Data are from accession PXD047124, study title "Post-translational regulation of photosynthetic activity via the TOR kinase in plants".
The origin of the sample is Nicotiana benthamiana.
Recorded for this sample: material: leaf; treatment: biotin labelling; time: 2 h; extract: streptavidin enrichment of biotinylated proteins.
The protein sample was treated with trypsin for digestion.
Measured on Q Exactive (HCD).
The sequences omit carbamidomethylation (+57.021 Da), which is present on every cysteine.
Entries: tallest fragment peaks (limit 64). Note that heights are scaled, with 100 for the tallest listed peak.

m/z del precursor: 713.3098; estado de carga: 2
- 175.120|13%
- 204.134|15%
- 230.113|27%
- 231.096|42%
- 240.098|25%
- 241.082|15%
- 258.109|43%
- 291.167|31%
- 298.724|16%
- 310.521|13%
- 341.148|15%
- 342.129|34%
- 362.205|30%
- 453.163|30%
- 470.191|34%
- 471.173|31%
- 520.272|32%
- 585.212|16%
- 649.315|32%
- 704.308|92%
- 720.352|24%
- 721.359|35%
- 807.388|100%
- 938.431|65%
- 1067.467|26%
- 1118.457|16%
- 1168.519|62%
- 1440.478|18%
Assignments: {"y(9)": 807.388, "parent-H2O²⁺": 704.308, "y(10)": 938.431, "y(12)": 1168.519, "b(2)": 258.109, "internal ET": 231.096, "b(3)-NH3": 342.129, "b(4)-H2O": 470.191, "y(7)": 649.315, "y(6)": 520.272, "y(3)": 291.167, "b(4)-NH3": 471.173, "y(4)": 362.205, "a(2)": 230.113, "y(11)": 1067.467, "b(2)-H2O": 240.098, "y(8)": 720.352, "b(3)-H2O": 341.148, "y(2)": 204.134, "b(2)-NH3": 241.082}
First choice: QETEMSAEGTASGK
Probability: 99%
Chemical formula: C55H92N16O26S
Theoretical neutral mass: 1424.6089 Da
Protein match: Heterotrimeric G protein beta 1 subunit (C5MTW1)
Residues: 278-291